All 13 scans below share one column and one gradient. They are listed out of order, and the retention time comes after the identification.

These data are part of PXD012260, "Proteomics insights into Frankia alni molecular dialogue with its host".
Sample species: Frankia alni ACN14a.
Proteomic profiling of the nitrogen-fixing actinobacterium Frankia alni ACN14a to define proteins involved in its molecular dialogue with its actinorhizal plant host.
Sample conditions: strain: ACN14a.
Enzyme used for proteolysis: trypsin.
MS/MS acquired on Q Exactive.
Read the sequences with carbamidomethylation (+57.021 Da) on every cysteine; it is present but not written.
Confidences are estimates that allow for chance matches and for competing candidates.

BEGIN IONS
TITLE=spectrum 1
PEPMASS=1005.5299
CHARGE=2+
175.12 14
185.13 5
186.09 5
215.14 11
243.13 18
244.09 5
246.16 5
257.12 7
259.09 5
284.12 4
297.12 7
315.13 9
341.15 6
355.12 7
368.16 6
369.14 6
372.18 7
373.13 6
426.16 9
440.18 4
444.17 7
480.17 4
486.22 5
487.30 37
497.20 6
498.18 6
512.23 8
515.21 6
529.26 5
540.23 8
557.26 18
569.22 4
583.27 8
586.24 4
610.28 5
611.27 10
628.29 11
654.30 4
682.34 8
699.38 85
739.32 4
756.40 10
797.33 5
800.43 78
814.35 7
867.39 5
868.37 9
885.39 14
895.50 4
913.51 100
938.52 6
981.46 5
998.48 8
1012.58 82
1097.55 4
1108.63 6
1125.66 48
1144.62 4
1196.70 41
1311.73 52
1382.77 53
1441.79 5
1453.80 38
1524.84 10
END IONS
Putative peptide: LEENAAADALVLTPDQLAR [99%]
Marked peaks: y1 (175.12), y2 (246.16), y4 (487.30), y6 (699.38), y7 (800.43), y8 (913.51), y9 (1012.58), y10 (1125.66), y11 (1196.70), y12 (1311.73), y13 (1382.77), y14 (1453.80), y15 (1524.84), b2 (243.13), b3 (372.18), b4 (486.22), b5 (557.26), b6 (628.29), b8 (814.35), b9 (885.39), b10 (998.48), b11 (1097.55), y8-18 (895.50), y10-17 (1108.63), b5-17 (540.23), b6-18 (610.28), b6-17 (611.27), b8-17 (797.33), b9-18 (867.39), b9-17 (868.37), b10-17 (981.46), a2 (215.14), a5 (529.26), int AL (185.13), int NA (186.09), int EN (244.09), int NAA (257.12), int EE (259.09), int ENA-18 (297.12), int ENA (315.13), int PDQ (341.15), int EEN-18 (355.12), int EEN (373.13), int EENA (444.17)
Recorded at 54.7 min

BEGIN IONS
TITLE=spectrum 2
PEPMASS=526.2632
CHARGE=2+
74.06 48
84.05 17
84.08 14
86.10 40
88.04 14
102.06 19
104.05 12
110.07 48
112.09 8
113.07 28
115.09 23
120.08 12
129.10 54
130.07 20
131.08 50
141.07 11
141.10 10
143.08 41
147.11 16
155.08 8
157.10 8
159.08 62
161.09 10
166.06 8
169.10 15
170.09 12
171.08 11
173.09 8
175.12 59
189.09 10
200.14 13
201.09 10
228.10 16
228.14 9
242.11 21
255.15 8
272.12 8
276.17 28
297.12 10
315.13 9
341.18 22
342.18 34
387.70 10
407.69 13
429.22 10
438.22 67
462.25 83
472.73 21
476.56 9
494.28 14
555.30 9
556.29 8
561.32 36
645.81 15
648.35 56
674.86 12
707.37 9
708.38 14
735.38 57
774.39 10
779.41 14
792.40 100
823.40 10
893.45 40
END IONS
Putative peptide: ASTGSSVWTR [99%]
Marked peaks: y1 (175.12), y2 (276.17), y3 (462.25), y4 (561.32), y5 (648.35), y6 (735.38), y7 (792.40), y8 (893.45), b2 (159.08), y7-18 (774.39), y7-18^2+ (387.70), y8-18^2+ (438.22), b2-18 (141.07), b3-18 (242.11), a2 (131.08), int ST-28 (161.09), int ST-18 (171.08), int ST (189.09), immonium T (74.06), immonium R-17 (112.09)
Recorded at 24.0 min

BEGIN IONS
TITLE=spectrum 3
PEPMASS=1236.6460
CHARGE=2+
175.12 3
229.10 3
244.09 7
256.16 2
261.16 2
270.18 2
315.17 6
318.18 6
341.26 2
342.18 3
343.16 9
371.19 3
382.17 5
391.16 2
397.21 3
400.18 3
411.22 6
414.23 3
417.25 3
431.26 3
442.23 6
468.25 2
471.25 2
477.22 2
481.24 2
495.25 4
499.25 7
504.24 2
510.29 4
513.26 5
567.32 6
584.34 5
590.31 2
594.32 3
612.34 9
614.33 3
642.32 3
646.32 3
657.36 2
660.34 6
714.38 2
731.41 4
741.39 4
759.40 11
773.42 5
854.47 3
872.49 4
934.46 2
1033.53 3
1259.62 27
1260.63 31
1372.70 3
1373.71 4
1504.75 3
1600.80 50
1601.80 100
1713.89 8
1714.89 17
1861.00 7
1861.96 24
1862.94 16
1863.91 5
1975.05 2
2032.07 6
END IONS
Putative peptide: AGDVVGIFLPMIPEVAAAMLACAR [99%]
Marked peaks: y1 (175.12), y4 (477.22), y5 (590.31), y9 (934.46), y10 (1033.53), y12 (1259.62), y13 (1372.70), y15 (1600.80), y16 (1713.89), b3 (244.09), b4 (343.16), b5 (442.23), b6 (499.25), b7 (612.34), b8 (759.40), b9 (872.49), b6-18 (481.24), b7-18 (594.32), b8-18 (741.39), b9-18 (854.47), a4 (315.17), a5 (414.23), a7 (584.34), a8 (731.41), int VVG (256.16), int VGI (270.18), int GIF (318.18), int LPM (342.18), int GDVV (371.19), int PEVA (397.21), int VGIF (417.25), int GIFL (431.26), int PEVAA (468.25), y12 13C (1260.63), y13 13C (1373.71)
Recorded at 60.3 min

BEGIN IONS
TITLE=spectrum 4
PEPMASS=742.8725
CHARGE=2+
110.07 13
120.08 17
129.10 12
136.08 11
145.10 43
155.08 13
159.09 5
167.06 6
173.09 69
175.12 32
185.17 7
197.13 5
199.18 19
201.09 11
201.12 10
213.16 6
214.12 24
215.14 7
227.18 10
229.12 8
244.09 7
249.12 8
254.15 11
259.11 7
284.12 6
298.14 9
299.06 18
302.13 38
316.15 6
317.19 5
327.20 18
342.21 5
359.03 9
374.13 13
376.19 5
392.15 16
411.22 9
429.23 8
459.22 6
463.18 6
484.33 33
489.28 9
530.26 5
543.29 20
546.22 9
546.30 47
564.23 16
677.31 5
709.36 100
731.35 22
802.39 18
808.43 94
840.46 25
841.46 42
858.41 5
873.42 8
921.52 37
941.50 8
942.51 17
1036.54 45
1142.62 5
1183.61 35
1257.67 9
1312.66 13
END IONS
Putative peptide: TAEFDIVYGGGISR [99%]
Marked peaks: y1 (175.12), y5 (489.28), y6 (546.30), y7 (709.36), y8 (808.43), y9 (921.52), y10 (1036.54), y11 (1183.61), y12 (1312.66), b2 (173.09), b3 (302.13), b5 (564.23), b6 (677.31), b2-18 (155.08), b3-18 (284.12), b5-18 (546.22), a2 (145.10), int IV-28 (185.17), int AE (201.09), int IS (201.12), int IV (213.16), int DI (229.12), int EFD-18 (374.13), int FDI (376.19), int EFD (392.15), int AEFD (463.18), immonium F (120.08), immonium Y (136.08)
Recorded at 51.0 min

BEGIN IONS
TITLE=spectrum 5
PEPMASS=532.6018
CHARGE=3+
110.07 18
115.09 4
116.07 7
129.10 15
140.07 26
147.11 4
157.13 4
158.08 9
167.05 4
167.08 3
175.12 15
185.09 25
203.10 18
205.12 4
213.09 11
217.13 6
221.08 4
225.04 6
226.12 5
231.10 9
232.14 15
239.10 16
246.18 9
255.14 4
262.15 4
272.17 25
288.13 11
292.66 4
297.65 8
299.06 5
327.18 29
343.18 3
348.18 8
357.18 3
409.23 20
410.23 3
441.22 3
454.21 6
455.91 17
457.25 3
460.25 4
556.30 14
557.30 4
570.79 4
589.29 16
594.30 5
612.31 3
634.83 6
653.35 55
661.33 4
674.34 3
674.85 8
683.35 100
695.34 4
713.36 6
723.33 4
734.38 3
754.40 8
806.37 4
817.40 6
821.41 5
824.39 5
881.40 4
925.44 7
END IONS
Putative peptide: ETPQRETTPFHPR [99%]
Marked peaks: y1 (175.12), y2 (272.17), y3 (409.23), y3^2+ (205.12), y4 (556.30), y5 (653.35), y5^2+ (327.18), y6 (754.40), y9^2+ (570.79), y10^2+ (634.83), y11^2+ (683.35), y11^3+ (455.91), b2 (231.10), b5 (612.31), y2-17 (255.14), y11-18^2+ (674.34), y11-17^2+ (674.85), b2-18 (213.09), b5-18 (594.30), b5-18^2+ (297.65), b6-18 (723.33), b7-18 (824.39), b8-18 (925.44), a2 (203.10), int PQ (226.12), int PQRETT (713.36), immonium H (110.07)
Recorded at 16.2 min

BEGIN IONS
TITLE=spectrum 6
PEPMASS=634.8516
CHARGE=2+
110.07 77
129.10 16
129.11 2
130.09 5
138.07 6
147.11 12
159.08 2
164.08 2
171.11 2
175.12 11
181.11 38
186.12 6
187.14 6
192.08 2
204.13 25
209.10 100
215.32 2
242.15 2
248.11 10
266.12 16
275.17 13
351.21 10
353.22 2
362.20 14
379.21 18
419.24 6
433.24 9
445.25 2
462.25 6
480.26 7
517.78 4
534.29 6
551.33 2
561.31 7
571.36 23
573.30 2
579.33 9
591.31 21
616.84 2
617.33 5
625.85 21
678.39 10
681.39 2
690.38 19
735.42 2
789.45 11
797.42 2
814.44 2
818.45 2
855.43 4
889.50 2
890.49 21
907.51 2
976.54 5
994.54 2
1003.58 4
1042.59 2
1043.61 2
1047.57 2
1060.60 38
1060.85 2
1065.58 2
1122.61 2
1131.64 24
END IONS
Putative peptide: HAGLTVVGTASAGK [99%]
Marked peaks: y1 (147.11), y2 (204.13), y3 (275.17), y4 (362.20), y5 (433.24), y6 (534.29), y7 (591.31), y8 (690.38), y9 (789.45), y10 (890.49), y11 (1003.58), y12 (1060.60), y13 (1131.64), b2 (209.10), b3 (266.12), b4 (379.21), b5 (480.26), b6 (579.33), b7 (678.39), b8 (735.42), b10 (907.51), b11 (994.54), b12 (1065.58), b13 (1122.61), y1-18 (129.10), y1-17 (130.09), y2-18 (186.12), y7-18 (573.30), y12-18 (1042.59), b3-18 (248.11), b5-18 (462.25), b6-18 (561.31), b9-18 (818.45), b10-18 (889.50), b10-18^2+ (445.25), b11-18 (976.54), b12-18 (1047.57), a2 (181.11), a4 (351.21), a6 (551.33), precursor-18^2+ (625.85), int GT (159.08), int GL (171.11), int AGL (242.15), immonium H (110.07)
Recorded at 21.6 min

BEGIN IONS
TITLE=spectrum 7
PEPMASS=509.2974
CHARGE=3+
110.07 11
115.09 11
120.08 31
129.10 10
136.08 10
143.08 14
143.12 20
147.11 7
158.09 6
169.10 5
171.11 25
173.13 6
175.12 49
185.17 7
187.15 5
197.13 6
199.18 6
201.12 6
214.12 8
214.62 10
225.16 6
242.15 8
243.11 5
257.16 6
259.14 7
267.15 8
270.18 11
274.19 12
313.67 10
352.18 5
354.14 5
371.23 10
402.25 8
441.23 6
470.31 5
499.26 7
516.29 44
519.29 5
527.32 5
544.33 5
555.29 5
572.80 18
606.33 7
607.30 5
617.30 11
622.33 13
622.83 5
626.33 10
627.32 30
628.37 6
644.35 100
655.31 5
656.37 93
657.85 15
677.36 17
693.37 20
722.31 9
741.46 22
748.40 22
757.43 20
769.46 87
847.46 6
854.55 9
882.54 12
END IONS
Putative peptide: LRTVGELIQNQVR [99%]
Marked peaks: y1 (175.12), y2 (274.19), y3 (402.25), y4 (516.29), y5 (644.35), y6 (757.43), b4 (470.31), b6 (656.37), b7 (769.46), b8 (882.54), y1-17 (158.09), y2-17 (257.16), y4-17 (499.26), y5-17 (627.32), a7 (741.46), a8 (854.55), int TV-28 (173.13), int TV (201.12), int IQ (242.15), int QN (243.11)
Recorded at 37.8 min

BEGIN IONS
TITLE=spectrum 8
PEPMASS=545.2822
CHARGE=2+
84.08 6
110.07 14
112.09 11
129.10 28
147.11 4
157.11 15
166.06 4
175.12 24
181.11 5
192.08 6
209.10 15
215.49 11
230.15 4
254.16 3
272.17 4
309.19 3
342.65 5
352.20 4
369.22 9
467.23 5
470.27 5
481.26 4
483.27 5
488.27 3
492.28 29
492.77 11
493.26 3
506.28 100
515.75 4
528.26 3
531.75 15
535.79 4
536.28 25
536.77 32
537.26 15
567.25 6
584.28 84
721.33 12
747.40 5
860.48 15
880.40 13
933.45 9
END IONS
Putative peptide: RPGTGDHPPR [99%]
Marked peaks: y1 (175.12), y2 (272.17), y3 (369.22), y4 (506.28), y9 (933.45), y9^2+ (467.23), b2 (254.16), b6 (584.28), b7 (721.33), y1-18 (157.11), y3-17 (352.20), y4-18 (488.27), b6-17 (567.25), precursor-18^2+ (536.28), precursor-17^2+ (536.77), immonium H (110.07), immonium R-17 (112.09)
Recorded at 3.8 min

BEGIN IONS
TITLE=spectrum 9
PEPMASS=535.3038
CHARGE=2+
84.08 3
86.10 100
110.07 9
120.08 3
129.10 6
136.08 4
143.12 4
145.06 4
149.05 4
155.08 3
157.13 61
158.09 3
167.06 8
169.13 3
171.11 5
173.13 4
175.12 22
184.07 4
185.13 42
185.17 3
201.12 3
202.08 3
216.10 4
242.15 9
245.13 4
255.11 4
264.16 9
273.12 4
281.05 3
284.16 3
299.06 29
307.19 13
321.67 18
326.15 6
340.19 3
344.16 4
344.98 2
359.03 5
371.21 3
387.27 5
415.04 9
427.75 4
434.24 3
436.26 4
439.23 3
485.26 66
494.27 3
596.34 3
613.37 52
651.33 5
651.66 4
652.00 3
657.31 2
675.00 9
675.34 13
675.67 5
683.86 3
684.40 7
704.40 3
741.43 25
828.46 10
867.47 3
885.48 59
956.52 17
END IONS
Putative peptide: LAGSGAPELVR [99%]
Marked peaks: y1 (175.12), y3 (387.27), y5 (613.37), y5^2+ (307.19), y6 (684.40), y7 (741.43), y8 (828.46), y9 (885.48), y10 (956.52), b2 (185.13), b3 (242.15), y1-17 (158.09), y5-17 (596.34), y9-18 (867.47), y9-18^2+ (434.24), b6-18 (439.23), a2 (157.13), int GS (145.06), int GSG-18 (184.07), int GSG (202.08), int AGS (216.10), int AGSG (273.12), int PEL (340.19), immonium L/I (86.10)
Recorded at 30.8 min

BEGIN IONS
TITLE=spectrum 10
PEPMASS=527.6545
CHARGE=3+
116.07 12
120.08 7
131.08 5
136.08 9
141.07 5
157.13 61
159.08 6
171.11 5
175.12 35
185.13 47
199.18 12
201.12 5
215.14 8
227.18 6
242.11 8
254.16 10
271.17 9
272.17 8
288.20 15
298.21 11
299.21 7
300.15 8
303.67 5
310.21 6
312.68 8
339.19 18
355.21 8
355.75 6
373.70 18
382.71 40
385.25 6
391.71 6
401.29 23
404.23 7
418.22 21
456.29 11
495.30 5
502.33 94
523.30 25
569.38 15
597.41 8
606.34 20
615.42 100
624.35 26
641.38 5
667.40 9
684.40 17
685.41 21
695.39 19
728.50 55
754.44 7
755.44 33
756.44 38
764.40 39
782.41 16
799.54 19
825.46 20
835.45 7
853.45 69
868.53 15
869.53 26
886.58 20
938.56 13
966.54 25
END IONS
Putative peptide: RPTPATASALLTLLR [99%]
Marked peaks: y1 (175.12), y2 (288.20), y3 (401.29), y4 (502.33), y5 (615.42), y6 (728.50), y7 (799.54), y8 (886.58), b2 (254.16), b3 (355.21), b5 (523.30), b6 (624.35), b6^2+ (312.68), b7 (695.39), b8 (782.41), b8^2+ (391.71), b9 (853.45), b10 (966.54), y2-17 (271.17), y5-18 (597.41), y6-18^2+ (355.75), b6-18 (606.34), b6-18^2+ (303.67), b7-18^2+ (339.19), b8-18 (764.40), b8-18^2+ (382.71), b9-18 (835.45), b9-18^2+ (418.22), a5 (495.30), a9 (825.46), int AS-28 (131.08), int AS-18 (141.07), int AL-28 (157.13), int AS (159.08), int AL (185.13), int LL-28 (199.18), int LT (215.14), int LL (227.18), int ALL (298.21)
Recorded at 53.8 min

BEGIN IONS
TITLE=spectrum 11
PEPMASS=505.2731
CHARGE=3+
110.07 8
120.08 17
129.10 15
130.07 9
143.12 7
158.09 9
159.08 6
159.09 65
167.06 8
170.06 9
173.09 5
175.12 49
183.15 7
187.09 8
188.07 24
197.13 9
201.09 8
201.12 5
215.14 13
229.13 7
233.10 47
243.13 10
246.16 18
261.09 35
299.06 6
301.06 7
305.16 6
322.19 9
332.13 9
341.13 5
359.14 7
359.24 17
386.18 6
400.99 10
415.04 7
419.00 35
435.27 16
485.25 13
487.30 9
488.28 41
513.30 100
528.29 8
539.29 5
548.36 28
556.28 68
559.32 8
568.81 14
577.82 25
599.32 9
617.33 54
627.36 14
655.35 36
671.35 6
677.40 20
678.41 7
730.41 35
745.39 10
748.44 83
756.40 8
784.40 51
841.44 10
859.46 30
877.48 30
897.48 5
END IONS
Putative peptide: NRDVAVELEELAR [99%]
Marked peaks: y1 (175.12), y2 (246.16), y3 (359.24), y4 (488.28), y5 (617.33), y6 (730.41), y7 (859.46), b3 (386.18), b4 (485.25), b5 (556.28), b6 (655.35), b7 (784.40), b8 (897.48), y1-17 (158.09), y2-17 (229.13), y5-18 (599.32), y7-18 (841.44), a6 (627.36), a7 (756.40)
Recorded at 46.4 min

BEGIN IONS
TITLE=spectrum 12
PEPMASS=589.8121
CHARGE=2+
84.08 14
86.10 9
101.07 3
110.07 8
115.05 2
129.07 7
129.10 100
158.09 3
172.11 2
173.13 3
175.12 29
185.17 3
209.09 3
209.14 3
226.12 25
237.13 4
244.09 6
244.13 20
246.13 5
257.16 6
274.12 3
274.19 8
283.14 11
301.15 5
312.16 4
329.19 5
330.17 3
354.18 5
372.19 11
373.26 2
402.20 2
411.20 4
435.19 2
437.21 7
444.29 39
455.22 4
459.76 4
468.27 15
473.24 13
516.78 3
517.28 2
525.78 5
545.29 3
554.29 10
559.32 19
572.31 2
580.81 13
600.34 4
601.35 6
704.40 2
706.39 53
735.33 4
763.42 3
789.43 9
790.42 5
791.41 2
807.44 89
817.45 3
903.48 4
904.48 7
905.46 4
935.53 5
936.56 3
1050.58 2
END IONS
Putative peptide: AGDKTFDAVVR [99%]
Marked peaks: y1 (175.12), y2 (274.19), y3 (373.26), y4 (444.29), y5 (559.32), y6 (706.39), y7 (807.44), y8 (935.53), y8^2+ (468.27), y9^2+ (525.78), y10^2+ (554.29), b2 (129.07), b3 (244.09), b4 (372.19), b5 (473.24), b7 (735.33), y1-17 (158.09), y2-17 (257.16), y7-18 (789.43), y8-17^2+ (459.76), y10-18^2+ (545.29), b4-18 (354.18), b5-18 (455.22), a2 (101.07), precursor-18^2+ (580.81), int DK (244.13), int GDK (301.15), int GDKT (402.20), immonium K-17 (84.08)
Recorded at 25.4 min

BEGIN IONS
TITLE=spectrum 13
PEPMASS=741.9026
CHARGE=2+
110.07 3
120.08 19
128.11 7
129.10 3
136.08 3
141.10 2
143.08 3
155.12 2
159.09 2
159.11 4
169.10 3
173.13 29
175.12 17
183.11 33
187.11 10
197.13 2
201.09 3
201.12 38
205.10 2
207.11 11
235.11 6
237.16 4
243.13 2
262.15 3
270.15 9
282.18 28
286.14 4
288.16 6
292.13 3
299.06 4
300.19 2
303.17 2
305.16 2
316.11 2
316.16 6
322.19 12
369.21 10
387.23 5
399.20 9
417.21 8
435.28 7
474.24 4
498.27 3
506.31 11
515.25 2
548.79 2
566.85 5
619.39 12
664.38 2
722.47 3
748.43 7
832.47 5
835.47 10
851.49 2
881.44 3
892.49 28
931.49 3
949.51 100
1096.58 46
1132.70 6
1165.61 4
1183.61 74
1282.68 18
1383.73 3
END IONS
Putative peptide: VTVSFGGSELAIFR [99%]
Marked peaks: y1 (175.12), y2 (322.19), y3 (435.28), y4 (506.31), y5 (619.39), y6 (748.43), y7 (835.47), y8 (892.49), y9 (949.51), y10 (1096.58), y10^2+ (548.79), y11 (1183.61), y12 (1282.68), y13 (1383.73), b2 (201.12), b3 (300.19), b4 (387.23), y2-17 (305.16), y9-18 (931.49), y11-18 (1165.61), b2-18 (183.11), b3-18 (282.18), b4-18 (369.21), a2 (173.13), int VS-28 (159.11), int VS-18 (169.10), int VS (187.11), int FG (205.10), int SF-28 (207.11), int SF (235.11), int EL (243.13), int TVS-18 (270.15), int TVS (288.16), int SFG (292.13), immonium F (120.08)
Recorded at 56.5 min